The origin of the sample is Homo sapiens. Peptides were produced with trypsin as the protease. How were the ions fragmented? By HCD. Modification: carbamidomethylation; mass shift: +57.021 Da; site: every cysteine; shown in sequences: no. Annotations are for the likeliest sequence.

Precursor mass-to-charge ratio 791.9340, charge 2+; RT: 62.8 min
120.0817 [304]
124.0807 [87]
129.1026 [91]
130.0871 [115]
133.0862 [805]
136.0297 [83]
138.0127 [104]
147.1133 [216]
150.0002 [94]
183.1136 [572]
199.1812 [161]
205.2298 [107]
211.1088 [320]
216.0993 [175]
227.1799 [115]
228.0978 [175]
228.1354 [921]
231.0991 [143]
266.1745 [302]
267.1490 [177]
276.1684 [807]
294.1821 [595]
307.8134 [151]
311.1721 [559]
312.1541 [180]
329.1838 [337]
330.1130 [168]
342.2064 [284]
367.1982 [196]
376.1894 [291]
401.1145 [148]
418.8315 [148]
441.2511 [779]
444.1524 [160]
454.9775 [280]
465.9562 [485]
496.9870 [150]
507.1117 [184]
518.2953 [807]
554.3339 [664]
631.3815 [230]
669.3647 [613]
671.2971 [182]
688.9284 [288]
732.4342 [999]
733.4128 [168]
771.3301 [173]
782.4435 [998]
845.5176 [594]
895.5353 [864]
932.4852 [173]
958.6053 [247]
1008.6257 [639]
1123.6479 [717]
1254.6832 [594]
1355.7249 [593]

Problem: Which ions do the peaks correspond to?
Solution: F immonium = 120.0817; y1-H2O = 129.1026; y1-NH3 = 130.0871; y1 = 147.1133; b2-NH3 = 211.1088; int. NT = 216.0993; b2 = 228.1354; y2 = 294.1821; b3-H2O = 311.1721; b3-NH3 = 312.1541; b3 = 329.1838; int. DLL = 342.2064; int. DLF = 376.1894; y3 = 441.2511; y4 = 554.3339; y5 = 669.3647; y6 = 782.4435; y7 = 895.5353; y8 = 1008.6257; y9 = 1123.6479; y10 = 1254.6832; y11 = 1355.7249

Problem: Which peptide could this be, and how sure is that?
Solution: LNTMDLLLDLFFK (secure)

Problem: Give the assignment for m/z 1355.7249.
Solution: mz=1355.7249; ion=y11; description=the last 11 residues (TMDLLLDLFFK), charge 1+

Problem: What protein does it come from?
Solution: Serine/threonine-protein phosphatase 6 regulatory subunit 2 (PPP6R2, O75170), residues 368 to 380.

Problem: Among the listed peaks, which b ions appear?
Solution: b2 and b3.

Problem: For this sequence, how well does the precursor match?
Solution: m/z calculated: 791.9311. Resulting error: +3.7 ppm.